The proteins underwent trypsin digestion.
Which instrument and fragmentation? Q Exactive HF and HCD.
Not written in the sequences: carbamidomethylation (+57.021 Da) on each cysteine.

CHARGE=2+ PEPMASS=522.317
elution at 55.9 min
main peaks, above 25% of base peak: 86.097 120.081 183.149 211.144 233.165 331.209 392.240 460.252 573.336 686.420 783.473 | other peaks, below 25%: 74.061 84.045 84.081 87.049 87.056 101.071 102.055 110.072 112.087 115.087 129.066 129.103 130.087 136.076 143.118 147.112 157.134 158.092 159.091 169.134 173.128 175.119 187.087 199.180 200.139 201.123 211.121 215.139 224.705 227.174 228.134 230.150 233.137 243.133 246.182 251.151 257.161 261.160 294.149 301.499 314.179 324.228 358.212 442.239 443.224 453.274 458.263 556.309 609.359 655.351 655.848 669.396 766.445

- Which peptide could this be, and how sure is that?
    FLPLIEGVR | 99%

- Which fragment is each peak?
  - Imm-F, 120.081
- y5, 573.336
- internal-LP-CO, 183.149
- y7, 783.473
- a2, 233.165
- Imm-L/I, 86.097
- internal-LP, 211.144
- y7++, 392.240
- y6, 686.420
- y3, 331.209
- y4, 460.252
- y1, 175.119
- b2, 261.160
- internal-LPL, 324.228
- y1-NH3, 158.092
- internal-LI-CO, 199.180
- internal-LI, 227.174
- Imm-E-H2O, 84.045
- y7-NH3, 766.445
- Imm-E, 102.055
- y4-NH3, 443.224
- b3, 358.212
- internal-PLIEGV, 609.359
- internal-PLIE, 453.274
- Imm-R-NH3, 112.087
- y6-NH3, 669.396
- y2-NH3, 257.161
- y4-H2O, 442.239
- internal-IE, 243.133
- internal-IE-CO, 215.139
- y5-NH3, 556.309
- y3-NH3, 314.179

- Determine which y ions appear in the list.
  y1, y3, y4, y5, y6 and y7.